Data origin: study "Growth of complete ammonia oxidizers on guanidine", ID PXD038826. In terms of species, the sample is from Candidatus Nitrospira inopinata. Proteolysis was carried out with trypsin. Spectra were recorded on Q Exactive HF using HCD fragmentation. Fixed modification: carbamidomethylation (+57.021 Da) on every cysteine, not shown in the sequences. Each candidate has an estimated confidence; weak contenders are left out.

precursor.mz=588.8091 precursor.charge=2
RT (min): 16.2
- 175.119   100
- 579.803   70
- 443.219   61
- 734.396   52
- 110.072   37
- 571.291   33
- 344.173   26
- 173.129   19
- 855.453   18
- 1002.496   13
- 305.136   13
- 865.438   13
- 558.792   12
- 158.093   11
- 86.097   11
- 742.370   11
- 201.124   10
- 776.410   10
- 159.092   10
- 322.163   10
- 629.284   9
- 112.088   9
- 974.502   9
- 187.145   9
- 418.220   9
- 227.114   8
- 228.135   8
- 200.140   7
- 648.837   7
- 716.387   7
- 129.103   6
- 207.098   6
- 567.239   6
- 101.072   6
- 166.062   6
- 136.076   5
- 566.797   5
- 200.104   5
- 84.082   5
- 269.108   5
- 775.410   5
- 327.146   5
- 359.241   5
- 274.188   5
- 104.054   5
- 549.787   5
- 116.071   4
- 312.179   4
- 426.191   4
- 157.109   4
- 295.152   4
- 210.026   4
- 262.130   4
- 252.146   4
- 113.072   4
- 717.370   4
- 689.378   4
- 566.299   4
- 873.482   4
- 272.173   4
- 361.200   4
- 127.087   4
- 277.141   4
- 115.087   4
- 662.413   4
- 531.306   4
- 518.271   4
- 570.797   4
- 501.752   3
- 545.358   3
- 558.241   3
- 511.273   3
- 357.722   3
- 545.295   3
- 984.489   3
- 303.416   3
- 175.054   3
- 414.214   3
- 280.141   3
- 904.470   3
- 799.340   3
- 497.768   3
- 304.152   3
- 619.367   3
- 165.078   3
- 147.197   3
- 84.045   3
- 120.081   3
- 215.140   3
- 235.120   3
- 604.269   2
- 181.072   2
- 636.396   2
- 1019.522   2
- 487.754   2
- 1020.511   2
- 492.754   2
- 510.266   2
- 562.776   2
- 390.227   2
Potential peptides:
* [+27.9949]-HRLLADMHR (0.75)
* other (0.25)
Neutral mass: 1175.604 Da
What each peak is:
175.119	y1
312.179	y2
443.219	y3
558.241	y4
629.284	y5
742.370	y6
855.453	y7
166.062	b1
322.163	b2
619.367	b5
734.396	b6
865.438	b7
1002.496	b8
501.752	b8²⁺
157.109	y1-H2O
158.093	y1-NH3
295.152	y2-NH3
426.191	y3-NH3
497.768	y8-NH3²⁺
304.152	b2-H2O
305.136	b2-NH3
418.220	b3-NH3
531.306	b4-NH3
716.387	b6-H2O
717.370	b6-NH3
984.489	b8-H2O
974.502	a8
579.803	parent-H2O²⁺
269.108	internal-MH
86.097	L/I immonium
104.054	M immonium
110.072	H immonium
112.088	R-NH3 immonium